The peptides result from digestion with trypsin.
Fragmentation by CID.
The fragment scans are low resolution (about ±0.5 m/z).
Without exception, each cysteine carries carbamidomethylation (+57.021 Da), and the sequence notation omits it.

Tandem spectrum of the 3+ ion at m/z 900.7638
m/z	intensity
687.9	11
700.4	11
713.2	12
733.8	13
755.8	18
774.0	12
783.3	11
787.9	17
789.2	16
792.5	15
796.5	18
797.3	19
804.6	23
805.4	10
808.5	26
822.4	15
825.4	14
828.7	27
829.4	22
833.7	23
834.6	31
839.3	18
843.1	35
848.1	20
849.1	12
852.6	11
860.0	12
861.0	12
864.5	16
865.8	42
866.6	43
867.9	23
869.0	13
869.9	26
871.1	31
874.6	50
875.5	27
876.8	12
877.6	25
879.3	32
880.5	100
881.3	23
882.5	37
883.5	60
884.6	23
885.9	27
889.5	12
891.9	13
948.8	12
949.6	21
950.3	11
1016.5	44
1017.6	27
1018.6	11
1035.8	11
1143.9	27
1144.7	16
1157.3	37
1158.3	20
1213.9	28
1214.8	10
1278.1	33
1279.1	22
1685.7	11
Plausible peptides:
1. VTTLGETAERLCESHPDATEDLQK [90%]
Elemental formula: C111H182N32O44S; Monoisotopic mass: 2699.2708 Da; Precursor mass error: -0.5 ppm; Matched intensity: 22%; Bond coverage: 8 of 23; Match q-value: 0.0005; Observed mass: 2699.270 Da; Order not fixed by the main ion series: T2-L4, G5-R10, L11-H15, P16-D17, A18-D21
Fragment ions: 1016.5 -> y9, 882.5 -> b16-H2O^2, 1157.3 -> b21^2, 843.1 -> b15^2, 1278.1 -> b23^2, 1213.9 -> b22^2, 1017.6 -> y9+i, 1143.9 -> y20^2, 867.9 -> y23^3, 822.4 -> y14^2, 948.8 -> b17^2